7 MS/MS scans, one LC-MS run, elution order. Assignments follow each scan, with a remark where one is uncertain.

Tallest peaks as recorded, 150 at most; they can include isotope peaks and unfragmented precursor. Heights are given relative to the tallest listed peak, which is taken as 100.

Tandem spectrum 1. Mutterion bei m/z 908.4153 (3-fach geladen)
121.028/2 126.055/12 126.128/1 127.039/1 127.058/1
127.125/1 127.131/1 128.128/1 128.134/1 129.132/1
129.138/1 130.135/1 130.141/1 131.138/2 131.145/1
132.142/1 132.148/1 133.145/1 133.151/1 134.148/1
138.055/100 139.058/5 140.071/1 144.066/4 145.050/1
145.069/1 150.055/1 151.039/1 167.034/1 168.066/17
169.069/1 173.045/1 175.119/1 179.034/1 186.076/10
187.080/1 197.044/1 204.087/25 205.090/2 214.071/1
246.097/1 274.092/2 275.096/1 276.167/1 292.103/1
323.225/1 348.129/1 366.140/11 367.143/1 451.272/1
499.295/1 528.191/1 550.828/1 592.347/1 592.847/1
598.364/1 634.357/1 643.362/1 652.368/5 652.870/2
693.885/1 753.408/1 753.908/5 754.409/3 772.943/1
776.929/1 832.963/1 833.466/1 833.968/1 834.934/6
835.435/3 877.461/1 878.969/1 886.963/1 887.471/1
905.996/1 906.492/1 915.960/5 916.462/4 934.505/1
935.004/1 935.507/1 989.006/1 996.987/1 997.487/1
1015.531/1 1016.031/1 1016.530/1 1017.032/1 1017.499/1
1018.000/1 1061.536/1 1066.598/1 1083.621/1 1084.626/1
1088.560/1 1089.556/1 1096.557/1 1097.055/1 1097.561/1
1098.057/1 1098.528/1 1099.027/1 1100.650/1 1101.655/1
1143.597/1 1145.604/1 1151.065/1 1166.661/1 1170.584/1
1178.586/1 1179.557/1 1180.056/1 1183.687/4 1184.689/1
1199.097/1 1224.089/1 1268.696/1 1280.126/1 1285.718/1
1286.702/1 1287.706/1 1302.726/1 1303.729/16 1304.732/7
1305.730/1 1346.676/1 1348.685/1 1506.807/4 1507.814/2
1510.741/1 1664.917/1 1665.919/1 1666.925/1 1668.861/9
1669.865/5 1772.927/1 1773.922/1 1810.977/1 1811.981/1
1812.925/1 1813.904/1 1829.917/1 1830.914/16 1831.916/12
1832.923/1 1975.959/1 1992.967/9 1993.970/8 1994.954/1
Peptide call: unknown

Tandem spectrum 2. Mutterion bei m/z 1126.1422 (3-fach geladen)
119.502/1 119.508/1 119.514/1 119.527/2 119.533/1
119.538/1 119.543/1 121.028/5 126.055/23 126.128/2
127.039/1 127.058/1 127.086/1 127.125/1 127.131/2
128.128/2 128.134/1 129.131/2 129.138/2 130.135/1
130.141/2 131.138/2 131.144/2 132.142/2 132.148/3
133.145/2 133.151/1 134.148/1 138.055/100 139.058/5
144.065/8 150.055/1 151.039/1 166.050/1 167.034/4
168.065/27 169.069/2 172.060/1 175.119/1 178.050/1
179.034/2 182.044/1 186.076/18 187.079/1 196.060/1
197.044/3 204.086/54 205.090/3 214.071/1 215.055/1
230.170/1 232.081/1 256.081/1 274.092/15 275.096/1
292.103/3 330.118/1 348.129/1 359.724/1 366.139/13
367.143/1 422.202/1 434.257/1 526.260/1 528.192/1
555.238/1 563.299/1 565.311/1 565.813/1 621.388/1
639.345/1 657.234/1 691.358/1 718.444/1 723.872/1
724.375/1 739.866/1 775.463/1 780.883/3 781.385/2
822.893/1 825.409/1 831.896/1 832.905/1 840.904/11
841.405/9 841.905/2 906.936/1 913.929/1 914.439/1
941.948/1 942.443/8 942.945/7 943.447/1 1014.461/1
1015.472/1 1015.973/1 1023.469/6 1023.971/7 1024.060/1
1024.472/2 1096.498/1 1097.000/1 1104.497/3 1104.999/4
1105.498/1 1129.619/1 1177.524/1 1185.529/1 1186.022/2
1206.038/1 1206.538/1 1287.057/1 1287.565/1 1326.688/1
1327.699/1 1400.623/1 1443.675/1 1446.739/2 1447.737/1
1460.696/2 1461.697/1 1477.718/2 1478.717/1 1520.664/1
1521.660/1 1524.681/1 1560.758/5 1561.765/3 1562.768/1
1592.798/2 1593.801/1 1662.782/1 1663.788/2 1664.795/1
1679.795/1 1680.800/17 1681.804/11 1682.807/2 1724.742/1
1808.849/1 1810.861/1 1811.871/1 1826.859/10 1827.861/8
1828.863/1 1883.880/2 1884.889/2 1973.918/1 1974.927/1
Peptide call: not identified

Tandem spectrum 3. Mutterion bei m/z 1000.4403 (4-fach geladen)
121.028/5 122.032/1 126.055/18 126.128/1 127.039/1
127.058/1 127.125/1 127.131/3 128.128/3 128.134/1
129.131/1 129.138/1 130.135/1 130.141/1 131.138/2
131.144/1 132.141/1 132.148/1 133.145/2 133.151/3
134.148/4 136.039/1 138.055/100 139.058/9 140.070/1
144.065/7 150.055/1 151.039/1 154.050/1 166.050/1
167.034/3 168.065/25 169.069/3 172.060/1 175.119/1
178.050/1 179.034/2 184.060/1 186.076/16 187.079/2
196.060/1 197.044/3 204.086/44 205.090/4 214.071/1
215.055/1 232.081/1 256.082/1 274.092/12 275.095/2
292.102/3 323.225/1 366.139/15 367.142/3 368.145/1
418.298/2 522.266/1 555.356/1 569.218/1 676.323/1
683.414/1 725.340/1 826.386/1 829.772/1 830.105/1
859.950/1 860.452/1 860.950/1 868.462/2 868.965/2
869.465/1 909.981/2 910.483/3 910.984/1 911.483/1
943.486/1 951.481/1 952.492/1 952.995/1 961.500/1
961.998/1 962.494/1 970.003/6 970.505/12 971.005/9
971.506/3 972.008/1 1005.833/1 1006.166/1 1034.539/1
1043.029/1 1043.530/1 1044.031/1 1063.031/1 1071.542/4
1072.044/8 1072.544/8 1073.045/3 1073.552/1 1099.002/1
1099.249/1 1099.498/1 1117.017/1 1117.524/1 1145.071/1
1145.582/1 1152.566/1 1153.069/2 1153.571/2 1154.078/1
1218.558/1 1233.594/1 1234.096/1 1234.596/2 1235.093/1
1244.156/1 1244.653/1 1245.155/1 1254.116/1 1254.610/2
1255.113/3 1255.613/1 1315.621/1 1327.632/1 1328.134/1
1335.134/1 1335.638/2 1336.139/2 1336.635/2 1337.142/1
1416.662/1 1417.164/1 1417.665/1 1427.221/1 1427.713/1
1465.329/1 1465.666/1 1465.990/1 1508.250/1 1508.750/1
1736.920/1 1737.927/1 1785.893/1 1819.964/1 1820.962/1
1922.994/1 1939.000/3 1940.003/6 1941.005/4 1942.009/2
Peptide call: unidentified

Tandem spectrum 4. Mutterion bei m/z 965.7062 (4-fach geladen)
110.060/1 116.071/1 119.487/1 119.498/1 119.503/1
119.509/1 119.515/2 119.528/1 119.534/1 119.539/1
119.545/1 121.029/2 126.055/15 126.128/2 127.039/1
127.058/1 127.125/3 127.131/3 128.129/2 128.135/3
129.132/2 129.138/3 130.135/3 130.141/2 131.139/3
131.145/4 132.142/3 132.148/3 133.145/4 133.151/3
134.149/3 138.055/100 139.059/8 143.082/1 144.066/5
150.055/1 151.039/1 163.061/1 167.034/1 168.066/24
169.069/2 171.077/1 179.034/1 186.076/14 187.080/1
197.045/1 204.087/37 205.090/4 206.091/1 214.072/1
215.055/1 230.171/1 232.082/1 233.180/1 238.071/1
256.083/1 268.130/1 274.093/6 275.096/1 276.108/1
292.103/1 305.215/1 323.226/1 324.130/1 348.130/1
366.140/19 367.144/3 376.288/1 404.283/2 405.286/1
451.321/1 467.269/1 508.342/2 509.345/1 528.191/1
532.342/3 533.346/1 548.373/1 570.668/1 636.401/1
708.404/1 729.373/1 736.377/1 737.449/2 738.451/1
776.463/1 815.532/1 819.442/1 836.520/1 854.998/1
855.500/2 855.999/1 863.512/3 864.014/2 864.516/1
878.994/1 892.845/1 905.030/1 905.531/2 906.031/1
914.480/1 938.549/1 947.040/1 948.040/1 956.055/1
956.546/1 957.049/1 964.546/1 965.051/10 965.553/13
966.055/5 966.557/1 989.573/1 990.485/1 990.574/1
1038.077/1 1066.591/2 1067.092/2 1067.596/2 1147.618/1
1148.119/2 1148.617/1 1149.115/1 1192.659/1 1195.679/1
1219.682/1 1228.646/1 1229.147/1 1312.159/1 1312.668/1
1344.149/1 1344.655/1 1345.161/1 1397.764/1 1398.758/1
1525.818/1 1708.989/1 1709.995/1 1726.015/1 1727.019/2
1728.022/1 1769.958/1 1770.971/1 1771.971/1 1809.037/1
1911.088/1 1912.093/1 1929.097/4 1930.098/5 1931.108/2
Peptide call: [TMTpro]-VQPFNVTQGK[TMTpro], glycosylated (about 2134 Da of glycan, composition uncertain)
Estimated probability: 90%
Peak identities:
| m/z | ion |
|---|---|
| 451.321 | y1 |
| 508.342 | y2 |
| 737.449 | y4 |
| 404.283 | b1 |
| 532.342 | b2 |
| 138.055 | ox HexNAc fragment |
| 144.066 | ox HexNAc fragment |
| 168.066 | ox HexNAc-2H2O |
| 186.076 | ox HexNAc-H2O |
| 204.087 | ox HexNAc |
| 366.140 | ox HexHexNAc |
| 863.512 | Y0^2+ |
| 1066.591 | Y2^2+ |
| 1726.015 | Y0 |
| 1929.097 | Y1 |
| 305.215 | cleaved tag |
| 126.128 | tag reporter |
| 127.125 | tag reporter |
| 127.131 | tag reporter |
| 128.129 | tag reporter |
| 128.135 | tag reporter |
| 129.132 | tag reporter |
| 129.138 | tag reporter |
| 130.135 | tag reporter |
| 130.141 | tag reporter |
| 131.139 | tag reporter |
| 131.145 | tag reporter |
| 132.142 | tag reporter |
| 132.148 | tag reporter |
| 133.145 | tag reporter |
| 133.151 | tag reporter |
| 134.149 | tag reporter |
| 139.059 | ox HexNAc fragment 13C |
| 169.069 | ox HexNAc-2H2O 13C |
| 187.080 | ox HexNAc-H2O 13C |
| 205.090 | ox HexNAc 13C |
| 206.091 | ox HexNAc 13C2 |
| 367.144 | ox HexHexNAc 13C |
| 405.286 | b1 13C |
| 509.345 | y2 13C |
| 533.346 | b2 13C |
| 738.451 | y4 13C |
| 864.014 | Y0^2+ 13C |
| 864.516 | Y0^2+ 13C2 |
| 1067.092 | Y2^2+ 13C |
| 1067.596 | Y2^2+ 13C2 |
| 1727.019 | Y0 13C |
| 1728.022 | Y0 13C2 |
| 1930.098 | Y1 13C |
| 1931.108 | Y1 13C2 |

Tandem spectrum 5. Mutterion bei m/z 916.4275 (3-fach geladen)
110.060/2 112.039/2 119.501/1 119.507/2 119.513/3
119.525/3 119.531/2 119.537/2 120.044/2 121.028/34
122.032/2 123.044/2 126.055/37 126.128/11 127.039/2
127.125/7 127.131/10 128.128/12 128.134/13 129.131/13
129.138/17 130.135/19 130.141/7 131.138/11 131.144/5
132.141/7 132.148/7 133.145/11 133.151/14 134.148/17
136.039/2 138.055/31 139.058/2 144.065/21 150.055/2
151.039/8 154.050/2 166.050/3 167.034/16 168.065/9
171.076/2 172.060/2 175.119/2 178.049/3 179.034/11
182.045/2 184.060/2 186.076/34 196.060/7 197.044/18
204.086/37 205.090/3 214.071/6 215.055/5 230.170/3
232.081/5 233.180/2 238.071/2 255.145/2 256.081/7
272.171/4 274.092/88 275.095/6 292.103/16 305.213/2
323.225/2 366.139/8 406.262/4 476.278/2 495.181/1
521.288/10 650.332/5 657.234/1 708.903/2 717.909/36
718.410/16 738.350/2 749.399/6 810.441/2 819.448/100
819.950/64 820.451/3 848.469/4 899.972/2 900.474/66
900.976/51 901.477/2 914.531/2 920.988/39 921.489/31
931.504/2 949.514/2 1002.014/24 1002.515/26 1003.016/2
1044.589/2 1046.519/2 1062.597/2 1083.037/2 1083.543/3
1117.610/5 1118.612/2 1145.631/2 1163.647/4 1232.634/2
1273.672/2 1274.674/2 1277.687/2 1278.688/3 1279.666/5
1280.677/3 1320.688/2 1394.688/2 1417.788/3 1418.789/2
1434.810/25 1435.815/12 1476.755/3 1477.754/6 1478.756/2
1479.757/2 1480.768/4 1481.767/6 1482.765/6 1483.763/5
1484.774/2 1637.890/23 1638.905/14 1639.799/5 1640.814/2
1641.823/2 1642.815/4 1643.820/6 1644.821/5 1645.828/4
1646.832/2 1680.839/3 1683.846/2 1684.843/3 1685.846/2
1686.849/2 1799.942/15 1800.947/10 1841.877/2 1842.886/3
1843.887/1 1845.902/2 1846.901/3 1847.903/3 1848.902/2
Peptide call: [TMTpro]-TDEVVTLTPR and O-linked sugar of composition HexNAc2Hex2NeuAc2 (+1312.455 Da), position not fixed by the fragments
Estimated probability: 90%
Peak identities:
| m/z | ion |
|---|---|
| 175.119 | y1 |
| 272.171 | y2 |
| 914.531 | y8 |
| 406.262 | b1 |
| 521.288 | b2 |
| 650.332 | b3 |
| 749.399 | b4 |
| 848.469 | b5 |
| 949.514 | b6 |
| 1062.597 | b7 |
| 1163.647 | b8 |
| 255.145 | y2-NH3 |
| 931.504 | b6-H2O |
| 1044.589 | b7-H2O |
| 1145.631 | b8-H2O |
| 138.055 | ox HexNAc fragment |
| 144.065 | ox HexNAc fragment |
| 168.065 | ox HexNAc-2H2O |
| 186.076 | ox HexNAc-H2O |
| 204.086 | ox HexNAc |
| 274.092 | ox NeuAc-H2O |
| 292.103 | ox NeuAc |
| 366.139 | ox HexHexNAc |
| 657.234 | ox HexHexNAcNeuAc |
| 717.909 | Y0^2+ |
| 819.448 | Y1^2+ |
| 1434.810 | Y0 |
| 1637.890 | Y1 |
| 305.213 | cleaved tag |
| 126.128 | tag reporter |
| 127.125 | tag reporter |
| 127.131 | tag reporter |
| 128.128 | tag reporter |
| 128.134 | tag reporter |
| 129.131 | tag reporter |
| 129.138 | tag reporter |
| 130.135 | tag reporter |
| 130.141 | tag reporter |
| 131.138 | tag reporter |
| 131.144 | tag reporter |
| 132.141 | tag reporter |
| 132.148 | tag reporter |
| 133.145 | tag reporter |
| 133.151 | tag reporter |
| 134.148 | tag reporter |
| 139.058 | ox HexNAc fragment 13C |
| 205.090 | ox HexNAc 13C |
| 275.095 | ox NeuAc-H2O 13C |
| 718.410 | Y0^2+ 13C |
| 819.950 | Y1^2+ 13C |
| 820.451 | Y1^2+ 13C2 |
| 1435.815 | Y0 13C |
| 1638.905 | Y1 13C |

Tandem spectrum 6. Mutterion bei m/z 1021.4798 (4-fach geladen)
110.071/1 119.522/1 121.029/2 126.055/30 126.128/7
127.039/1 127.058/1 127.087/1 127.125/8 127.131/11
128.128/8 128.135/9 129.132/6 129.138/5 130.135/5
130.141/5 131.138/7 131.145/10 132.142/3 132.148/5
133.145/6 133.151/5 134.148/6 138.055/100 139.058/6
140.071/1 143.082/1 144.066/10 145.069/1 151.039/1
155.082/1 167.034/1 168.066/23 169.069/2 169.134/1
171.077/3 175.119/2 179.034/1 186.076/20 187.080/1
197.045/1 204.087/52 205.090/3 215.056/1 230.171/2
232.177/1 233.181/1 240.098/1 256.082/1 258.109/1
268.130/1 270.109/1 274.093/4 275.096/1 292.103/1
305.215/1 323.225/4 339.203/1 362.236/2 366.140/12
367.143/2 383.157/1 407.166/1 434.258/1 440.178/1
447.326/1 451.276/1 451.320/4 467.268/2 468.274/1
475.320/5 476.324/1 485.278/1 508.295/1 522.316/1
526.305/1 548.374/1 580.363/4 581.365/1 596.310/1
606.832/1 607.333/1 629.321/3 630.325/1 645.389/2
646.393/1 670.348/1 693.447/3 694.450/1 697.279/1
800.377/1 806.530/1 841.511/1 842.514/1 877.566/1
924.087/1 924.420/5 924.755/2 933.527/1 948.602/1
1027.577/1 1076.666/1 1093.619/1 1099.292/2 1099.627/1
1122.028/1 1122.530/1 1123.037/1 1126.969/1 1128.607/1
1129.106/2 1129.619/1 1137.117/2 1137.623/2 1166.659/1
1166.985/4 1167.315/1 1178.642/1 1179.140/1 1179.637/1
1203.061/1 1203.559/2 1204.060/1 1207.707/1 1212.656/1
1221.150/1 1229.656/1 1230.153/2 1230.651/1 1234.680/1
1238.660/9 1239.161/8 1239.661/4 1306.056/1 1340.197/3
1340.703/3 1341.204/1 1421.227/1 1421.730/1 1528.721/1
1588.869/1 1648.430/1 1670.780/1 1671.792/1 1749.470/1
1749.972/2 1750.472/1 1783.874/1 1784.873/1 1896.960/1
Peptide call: [TMTpro]-ETNTTSQMQAALLEK[TMTpro] with an N-glycan of about 1810 Da, composition not settled
Estimated probability: 90%
Peak identities:
| m/z | ion |
|---|---|
| 451.320 | y1 |
| 580.363 | y2 |
| 693.447 | y3 |
| 806.530 | y4 |
| 877.566 | y5 |
| 138.055 | ox HexNAc fragment |
| 144.066 | ox HexNAc fragment |
| 168.066 | ox HexNAc-2H2O |
| 186.076 | ox HexNAc-H2O |
| 204.087 | ox HexNAc |
| 366.140 | ox HexHexNAc |
| 1137.117 | Y0^2+ |
| 1238.660 | Y1^2+ |
| 1340.197 | Y2^2+ |
| 143.082 | internal-AA |
| 305.215 | cleaved tag |
| 126.128 | tag reporter |
| 127.125 | tag reporter |
| 127.131 | tag reporter |
| 128.128 | tag reporter |
| 128.135 | tag reporter |
| 129.132 | tag reporter |
| 129.138 | tag reporter |
| 130.135 | tag reporter |
| 130.141 | tag reporter |
| 131.138 | tag reporter |
| 131.145 | tag reporter |
| 132.142 | tag reporter |
| 132.148 | tag reporter |
| 133.145 | tag reporter |
| 133.151 | tag reporter |
| 134.148 | tag reporter |
| 139.058 | ox HexNAc fragment 13C |
| 145.069 | ox HexNAc fragment 13C |
| 169.069 | ox HexNAc-2H2O 13C |
| 187.080 | ox HexNAc-H2O 13C |
| 205.090 | ox HexNAc 13C |
| 367.143 | ox HexHexNAc 13C |
| 581.365 | y2 13C |
| 694.450 | y3 13C |
| 1137.623 | Y0^2+ 13C |
| 1239.161 | Y1^2+ 13C |
| 1239.661 | Y1^2+ 13C2 |
| 1340.703 | Y2^2+ 13C |
| 1341.204 | Y2^2+ 13C2 |

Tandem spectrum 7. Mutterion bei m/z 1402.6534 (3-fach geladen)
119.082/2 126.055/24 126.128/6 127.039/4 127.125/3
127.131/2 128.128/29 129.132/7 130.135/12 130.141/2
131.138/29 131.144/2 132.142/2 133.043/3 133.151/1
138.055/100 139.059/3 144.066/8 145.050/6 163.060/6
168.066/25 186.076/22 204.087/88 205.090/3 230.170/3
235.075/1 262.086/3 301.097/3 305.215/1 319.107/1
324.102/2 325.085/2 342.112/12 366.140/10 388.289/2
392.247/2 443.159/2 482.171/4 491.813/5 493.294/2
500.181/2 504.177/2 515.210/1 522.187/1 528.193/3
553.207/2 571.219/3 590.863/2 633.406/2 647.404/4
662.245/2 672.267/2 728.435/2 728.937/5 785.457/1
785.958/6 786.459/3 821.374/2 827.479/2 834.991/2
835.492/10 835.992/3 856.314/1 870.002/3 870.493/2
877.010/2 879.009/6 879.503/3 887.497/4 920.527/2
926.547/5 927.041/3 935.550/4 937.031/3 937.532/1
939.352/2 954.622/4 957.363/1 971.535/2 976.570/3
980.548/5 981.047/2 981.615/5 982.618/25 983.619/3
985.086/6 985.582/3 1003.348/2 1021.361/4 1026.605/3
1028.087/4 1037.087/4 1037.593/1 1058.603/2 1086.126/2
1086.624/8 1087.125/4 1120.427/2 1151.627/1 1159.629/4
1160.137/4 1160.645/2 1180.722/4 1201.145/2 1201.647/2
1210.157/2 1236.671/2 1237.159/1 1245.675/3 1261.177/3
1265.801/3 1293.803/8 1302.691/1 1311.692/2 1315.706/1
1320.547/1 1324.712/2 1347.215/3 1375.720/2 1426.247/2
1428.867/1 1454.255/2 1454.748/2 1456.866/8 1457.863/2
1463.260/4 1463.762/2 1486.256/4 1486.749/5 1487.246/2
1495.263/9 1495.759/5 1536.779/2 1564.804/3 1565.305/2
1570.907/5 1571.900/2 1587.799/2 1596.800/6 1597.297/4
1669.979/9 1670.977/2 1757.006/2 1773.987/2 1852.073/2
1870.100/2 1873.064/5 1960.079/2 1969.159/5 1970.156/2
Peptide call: [TMTpro]-STGK[TMTpro]PTLYN[Glycan:HexNAc2Hex5]VSLVM[Oxidation]SDTAGTC[Carbamidomethyl]Y
Estimated probability: 90%
Modified residues: a TMTpro tag on the N-terminus, a TMTpro tag on K4, an N-glycan of composition HexNAc2Hex5 on N9, oxidation on M14 and carbamidomethylation on C21; Intensity explained: 78%; Protein match: Immunoglobulin mu heavy chain (P0DOX6); Location: 555-576
Peak identities:
| m/z | ion |
|---|---|
| 342.112 | y2 |
| 443.159 | y3 |
| 500.181 | y4 |
| 571.219 | y5 |
| 672.267 | y6 |
| 1021.361 | y9 |
| 1120.427 | y10 |
| 1320.547 | y12 |
| 392.247 | b1 |
| 493.294 | b2 |
| 982.618 | b4 |
| 491.813 | b4^2+ |
| 1180.722 | b6 |
| 590.863 | b6^2+ |
| 1293.803 | b7 |
| 647.404 | b7^2+ |
| 1456.866 | b8 |
| 728.937 | b8^2+ |
| 1570.907 | b9 |
| 785.958 | b9^2+ |
| 1669.979 | b10 |
| 835.492 | b10^2+ |
| 1757.006 | b11 |
| 879.009 | b11^2+ |
| 1870.100 | b12 |
| 935.550 | b12^2+ |
| 1969.159 | b13 |
| 985.086 | b13^2+ |
| 1058.603 | b14^2+ |
| 1159.629 | b16^2+ |
| 1210.157 | b17^2+ |
| 1245.675 | b18^2+ |
| 1324.712 | b20^2+ |
| 324.102 | y2-H2O |
| 482.171 | y4-H2O |
| 553.207 | y5-H2O |
| 957.363 | y9-CH4SO |
| 1003.348 | y9-H2O |
| 870.002 | b11-H2O^2+ |
| 1852.073 | b12-H2O |
| 926.547 | b12-H2O^2+ |
| 976.570 | b13-NH3^2+ |
| 1201.145 | b17-H2O^2+ |
| 1236.671 | b18-H2O^2+ |
| 954.622 | a4 |
| 1265.801 | a7 |
| 1428.867 | a8 |
| 138.055 | ox HexNAc fragment |
| 144.066 | ox HexNAc fragment |
| 168.066 | ox HexNAc-2H2O |
| 186.076 | ox HexNAc-H2O |
| 204.087 | ox HexNAc |
| 366.140 | ox HexHexNAc |
| 528.193 | ox Hex2HexNAc |
| 1495.263 | Y0^2+ |
| 1596.800 | Y1^2+ |
| 235.075 | internal-M[Oxidation]S |
| 262.086 | internal-TC[Carbamidomethyl] |
| 301.097 | internal-GTC[Carbamidomethyl]-H2O |
| 319.107 | internal-GTC[Carbamidomethyl] |
| 133.043 | imm C(cam) |
| 305.215 | cleaved tag |
| 126.128 | tag reporter |
| 127.125 | tag reporter |
| 127.131 | tag reporter |
| 128.128 | tag reporter |
| 129.132 | tag reporter |
| 130.135 | tag reporter |
| 130.141 | tag reporter |
| 131.138 | tag reporter |
| 131.144 | tag reporter |
| 132.142 | tag reporter |
| 133.151 | tag reporter |
| 139.059 | ox HexNAc fragment 13C |
| 205.090 | ox HexNAc 13C |
| 786.459 | b9^2+ 13C |
| 835.992 | b10^2+ 13C |
| 879.503 | b11^2+ 13C |
| 927.041 | b12-H2O^2+ 13C |
| 983.619 | b4 13C |
| 985.582 | b13^2+ 13C |
| 1160.137 | b16^2+ 13C |
| 1160.645 | b16^2+ 13C2 |
| 1201.647 | b17-H2O^2+ 13C |
| 1457.863 | b8 13C |
| 1495.759 | Y0^2+ 13C |
| 1571.900 | b9 13C |
| 1597.297 | Y1^2+ 13C |
| 1670.977 | b10 13C |
| 1970.156 | b13 13C |

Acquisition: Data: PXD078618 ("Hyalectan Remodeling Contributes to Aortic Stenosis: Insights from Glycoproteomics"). Species: Homo sapiens. Glycoproteomic profiling of human aortic valve leaflets to study extracellular matrix and proteoglycan (hyalectan) remodeling in calcific aortic valve disease. Control valves from transplant donors were compared with noncalcified and calcified regions of diseased valves, multiplexed by TMTpro labelling with a pooled reference channel. Conditions of this sample: material: aortic valve leaflet; extract: guanidine HCl extract, glycopeptide enriched (HILIC-Z); multiplexed groups: control valve, noncalcified and calcified regions of diseased valve, pooled reference. Proteins were proteolysed with trypsin. Fragment spectra were generated by HCD and measured on Orbitrap Ascend.